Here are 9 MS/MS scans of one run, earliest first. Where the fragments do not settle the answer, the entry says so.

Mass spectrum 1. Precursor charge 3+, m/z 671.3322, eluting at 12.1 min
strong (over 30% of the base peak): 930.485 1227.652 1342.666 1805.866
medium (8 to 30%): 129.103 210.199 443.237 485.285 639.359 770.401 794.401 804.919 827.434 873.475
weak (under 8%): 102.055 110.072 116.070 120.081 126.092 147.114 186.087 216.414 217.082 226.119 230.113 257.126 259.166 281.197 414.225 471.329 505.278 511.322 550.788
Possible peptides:
1. ANSEASTGSFKGPHPVPGGGR at M+2 | 0.90
Chemical formula: C85H132N28O29 | Precursor neutral mass: 2010.975 Da (M+2 peak) | Order taken from the database: A1-N2, S3-E4, A5-K11, P13-H14, P15-V16, P17-R21
Marked peaks: imm. E at 102.055, imm. H at 110.072, imm. F at 120.081, b2 at 186.087, internal SE at 217.082, y5 at 443.237, y7 at 639.359, y17++ at 804.919, y9 at 873.475, y10 at 930.485

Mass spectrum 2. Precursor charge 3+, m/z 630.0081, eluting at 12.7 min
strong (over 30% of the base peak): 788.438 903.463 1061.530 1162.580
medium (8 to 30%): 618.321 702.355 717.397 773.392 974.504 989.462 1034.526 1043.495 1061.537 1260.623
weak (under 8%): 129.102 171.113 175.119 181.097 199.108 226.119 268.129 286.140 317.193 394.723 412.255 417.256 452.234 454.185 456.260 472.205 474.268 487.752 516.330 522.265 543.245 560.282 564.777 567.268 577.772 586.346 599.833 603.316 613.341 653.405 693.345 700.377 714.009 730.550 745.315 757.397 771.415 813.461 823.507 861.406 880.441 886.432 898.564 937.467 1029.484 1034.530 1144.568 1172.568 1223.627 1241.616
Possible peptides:
1. KVFKPQVASEAAANEAAR at M+1 | 0.80
2. something else | 0.20
Precursor neutral mass: 1887.002 Da (M+1 peak)
Marked peaks: y1 at 175.119, y3 at 317.193, y5-NH3 at 543.245, y5 at 560.282, y7 at 702.355, y8 at 773.392, b8 at 898.564, y10 at 989.462, y11-NH3 at 1043.495

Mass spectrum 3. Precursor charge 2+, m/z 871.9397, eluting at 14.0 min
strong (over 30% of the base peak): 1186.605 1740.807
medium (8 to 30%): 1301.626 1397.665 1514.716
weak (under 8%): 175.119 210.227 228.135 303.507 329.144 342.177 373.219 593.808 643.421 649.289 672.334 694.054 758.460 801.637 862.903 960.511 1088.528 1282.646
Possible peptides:
1. VQNVDPESDDGLAVKR at M+1 | 0.99
Chemical formula: C72H120N22O28 | Precursor neutral mass: 1741.865 Da (M+1 peak) | Order taken from the database: V1-Q2, P6-E7, S8-D10, G11-K15
Marked peaks: y1 at 175.119, b2 at 228.135, internal NVD at 329.144, b3 at 342.177, y11++ at 593.808, y6 at 643.421, y9 at 960.511, y11 at 1186.605, y12 at 1301.626

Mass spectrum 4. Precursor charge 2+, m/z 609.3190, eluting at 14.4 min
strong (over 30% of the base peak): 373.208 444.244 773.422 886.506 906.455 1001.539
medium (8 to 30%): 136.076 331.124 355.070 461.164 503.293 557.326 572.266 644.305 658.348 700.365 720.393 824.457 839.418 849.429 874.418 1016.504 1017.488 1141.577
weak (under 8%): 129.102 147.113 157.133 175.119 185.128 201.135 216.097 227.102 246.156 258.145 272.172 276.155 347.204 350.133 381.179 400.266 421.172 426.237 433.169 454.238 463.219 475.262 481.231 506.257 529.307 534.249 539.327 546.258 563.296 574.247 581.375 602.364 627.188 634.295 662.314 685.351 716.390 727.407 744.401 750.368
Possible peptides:
1. TNDIGNVGVTAR at M+1 | 0.99
Chemical formula: C49H85N17O19 | Precursor neutral mass: 1216.623 Da (M+1 peak) | Order taken from the database: T1-N2, G5-N6, G8-V9
Marked peaks: y1 at 175.119, b2 at 216.097, y2 at 246.156, internal GVT at 258.145, b3 at 331.124, y3 at 347.204, y5 at 503.293, y6 at 602.364, y8 at 773.422, y9 at 886.506, y10 at 1001.539

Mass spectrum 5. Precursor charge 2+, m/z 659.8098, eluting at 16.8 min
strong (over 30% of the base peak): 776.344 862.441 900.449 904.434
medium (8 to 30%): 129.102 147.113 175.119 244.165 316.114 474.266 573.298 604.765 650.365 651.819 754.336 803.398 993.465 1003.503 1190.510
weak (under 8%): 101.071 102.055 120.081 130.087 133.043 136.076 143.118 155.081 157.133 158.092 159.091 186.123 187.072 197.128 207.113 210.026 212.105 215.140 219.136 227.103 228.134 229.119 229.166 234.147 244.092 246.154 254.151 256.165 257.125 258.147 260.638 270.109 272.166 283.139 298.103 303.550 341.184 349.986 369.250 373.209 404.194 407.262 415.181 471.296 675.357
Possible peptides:
1. [+27.9949]-TGEVKGEWC[+57.0215]PK | 0.85
2. something else | 0.15
Chemical formula: C57H87N15O19S | Error: +2.1 ppm | Precursor neutral mass: 1317.605 Da | Order taken from the database: T1-G2, G6-W8
Marked peaks: a1 at 102.055, y1-H2O at 129.102, y1-NH3 at 130.087, imm. C(cam) at 133.043, y1 at 147.113, imm. W at 159.091, internal KG at 186.123, b2 at 187.072, internal EV at 229.119, y2 at 244.165, b3-H2O at 298.103, b3 at 316.114, y3 at 404.194, b4 at 415.181, y6 at 776.344, y7 at 904.434, y8 at 1003.503

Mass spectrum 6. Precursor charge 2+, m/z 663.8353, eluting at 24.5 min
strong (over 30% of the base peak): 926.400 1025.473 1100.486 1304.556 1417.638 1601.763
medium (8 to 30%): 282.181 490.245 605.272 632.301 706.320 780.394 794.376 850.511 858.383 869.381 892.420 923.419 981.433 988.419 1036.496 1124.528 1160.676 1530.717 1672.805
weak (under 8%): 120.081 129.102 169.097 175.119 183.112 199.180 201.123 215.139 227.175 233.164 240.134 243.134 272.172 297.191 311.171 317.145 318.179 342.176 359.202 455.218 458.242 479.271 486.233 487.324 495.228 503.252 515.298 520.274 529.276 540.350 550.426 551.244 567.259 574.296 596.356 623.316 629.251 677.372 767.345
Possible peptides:
1. VTVVGYTDMPSR at M+2 | 0.99
Chemical formula: C57H93N15O19S | Precursor neutral mass: 1325.656 Da (M+2 peak) | Order taken from the database: V1-T2, P10-S11
Marked peaks: y1 at 175.119, b2-H2O at 183.112, b2 at 201.123, b3-H2O at 282.181, y3-NH3 at 342.176, y3 at 359.202, y4 at 490.245, y5 at 605.272, y6 at 706.320, y7 at 869.381, y8 at 926.400, y9 at 1025.473, y10 at 1124.528

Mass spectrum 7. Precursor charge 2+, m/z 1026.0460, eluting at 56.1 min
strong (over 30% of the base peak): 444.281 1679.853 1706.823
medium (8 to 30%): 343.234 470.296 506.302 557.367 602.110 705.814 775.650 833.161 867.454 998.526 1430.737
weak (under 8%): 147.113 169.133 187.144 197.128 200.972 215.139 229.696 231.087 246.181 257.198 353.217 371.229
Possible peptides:
1. TLTPSQFC[+57.0215]RPLEIYPVK at M+2 | 0.90
Chemical formula: C94H149N23O26S | Precursor neutral mass: 2050.077 Da (M+2 peak) | Order taken from the database: T1-L2, P4-I13
Marked peaks: y1 at 147.113, a2 at 187.144, b2-H2O at 197.128, b2 at 215.139, y2 at 246.181, y3 at 343.234, y4 at 506.302, y14++ at 867.454

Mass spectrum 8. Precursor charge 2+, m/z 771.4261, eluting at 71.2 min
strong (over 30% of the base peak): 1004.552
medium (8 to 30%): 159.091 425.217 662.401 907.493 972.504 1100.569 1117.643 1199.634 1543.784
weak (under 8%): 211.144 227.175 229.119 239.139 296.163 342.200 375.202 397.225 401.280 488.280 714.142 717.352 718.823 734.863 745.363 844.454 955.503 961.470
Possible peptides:
1. LDIVQQLNEIEAR at M+1 | 0.90
Chemical formula: C66H113N19O23 | Precursor neutral mass: 1540.838 Da (M+1 peak) | Order taken from the database: L1-D2, L7-E9, E11-R13
Marked peaks: b2 at 229.119, b3 at 342.200, y3 at 375.202, y4 at 488.280, y7 at 844.454, b8-NH3 at 907.493, y8-NH3 at 955.503, y8 at 972.504, y9 at 1100.569, y10 at 1199.634

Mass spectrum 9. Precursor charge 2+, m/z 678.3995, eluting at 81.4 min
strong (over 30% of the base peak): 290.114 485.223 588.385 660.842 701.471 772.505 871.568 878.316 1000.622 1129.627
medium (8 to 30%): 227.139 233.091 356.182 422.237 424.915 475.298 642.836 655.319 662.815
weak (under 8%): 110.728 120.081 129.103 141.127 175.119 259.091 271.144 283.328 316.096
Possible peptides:
1. [+27.9949]-VVEEVALIATKR | 0.90
Chemical formula: C60H106N16O19 | Error: +1.8 ppm | Precursor neutral mass: 1354.784 Da | Order taken from the database: V1-V2, A9-K11
Marked peaks: y1 at 175.119, b2 at 227.139, internal EE at 259.091, b3 at 356.182, y4 at 475.298, b4 at 485.223, y5 at 588.385, b6 at 655.319, y6 at 701.471, y7 at 772.505, y8 at 871.568, y9 at 1000.622

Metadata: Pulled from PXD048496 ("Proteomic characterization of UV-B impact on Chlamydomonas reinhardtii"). Taxon: Chlamydomonas reinhardtii. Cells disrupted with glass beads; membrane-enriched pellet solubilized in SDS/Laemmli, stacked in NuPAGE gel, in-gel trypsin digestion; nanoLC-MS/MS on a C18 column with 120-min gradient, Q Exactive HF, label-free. Digested with trypsin. Instrument for these spectra: Q Exactive HF.